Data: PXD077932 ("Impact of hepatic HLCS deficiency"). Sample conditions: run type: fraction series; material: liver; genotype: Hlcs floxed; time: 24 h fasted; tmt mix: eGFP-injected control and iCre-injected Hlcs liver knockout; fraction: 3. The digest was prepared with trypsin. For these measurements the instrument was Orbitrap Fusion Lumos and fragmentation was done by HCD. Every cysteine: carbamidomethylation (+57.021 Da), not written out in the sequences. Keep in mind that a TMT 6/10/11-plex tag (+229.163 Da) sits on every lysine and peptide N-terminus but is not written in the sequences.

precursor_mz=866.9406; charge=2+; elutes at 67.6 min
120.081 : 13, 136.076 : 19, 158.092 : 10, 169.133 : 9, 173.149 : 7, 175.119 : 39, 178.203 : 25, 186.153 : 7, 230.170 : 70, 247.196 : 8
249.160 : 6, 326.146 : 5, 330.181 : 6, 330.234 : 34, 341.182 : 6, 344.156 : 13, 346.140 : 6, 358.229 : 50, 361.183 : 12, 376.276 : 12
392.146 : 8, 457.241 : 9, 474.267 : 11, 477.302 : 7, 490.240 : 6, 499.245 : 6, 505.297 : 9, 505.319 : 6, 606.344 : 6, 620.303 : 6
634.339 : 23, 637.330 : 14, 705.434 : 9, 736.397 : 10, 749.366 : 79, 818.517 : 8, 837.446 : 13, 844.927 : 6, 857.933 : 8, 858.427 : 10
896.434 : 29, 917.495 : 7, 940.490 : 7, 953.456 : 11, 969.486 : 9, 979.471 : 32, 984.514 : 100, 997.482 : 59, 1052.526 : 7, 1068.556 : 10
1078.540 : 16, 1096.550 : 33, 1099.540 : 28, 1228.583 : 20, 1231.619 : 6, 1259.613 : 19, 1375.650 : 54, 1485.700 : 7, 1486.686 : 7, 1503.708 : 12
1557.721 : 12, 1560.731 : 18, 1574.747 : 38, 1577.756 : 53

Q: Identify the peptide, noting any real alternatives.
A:
* QFEDFTVYLGER: high, 99%

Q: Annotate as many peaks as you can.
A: 120.081 [F immonium]; 136.076 [Y immonium]; 158.092 [y1-NH3]; 175.119 [y1]; 230.170 [cleaved tag]; 330.234 [a1]; 344.156 [y3-NH3]; 358.229 [b1]; 361.183 [y3]; 392.146 [FED internal]; 457.241 [y4-NH3]; 474.267 [y4]; 477.302 [a2]; 505.297 [b2]; 606.344 [a3]; 620.303 [y5-NH3]; 634.339 [b3]; 637.330 [y5]; 736.397 [y6]; 749.366 [b4]; 837.446 [y7]; 857.933 [p-H2O(2+)]; 858.427 [p-NH3(2+)]; 896.434 [b5]; 969.486 [a6]; 979.471 [b6-H2O]; 984.514 [y8]; 997.482 [b6]; 1068.556 [a7]; 1078.540 [b7-H2O]; 1096.550 [b7]; 1099.540 [y9]; 1228.583 [y10]; 1231.619 [a8]; 1259.613 [b8]; 1375.650 [y11]

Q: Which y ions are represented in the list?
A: y1, y3, y4, y5, y6, y7, y8, y9, y10 and y11.

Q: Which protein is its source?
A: Ceruloplasmin (Cp, Q61147), residues 716 to 727.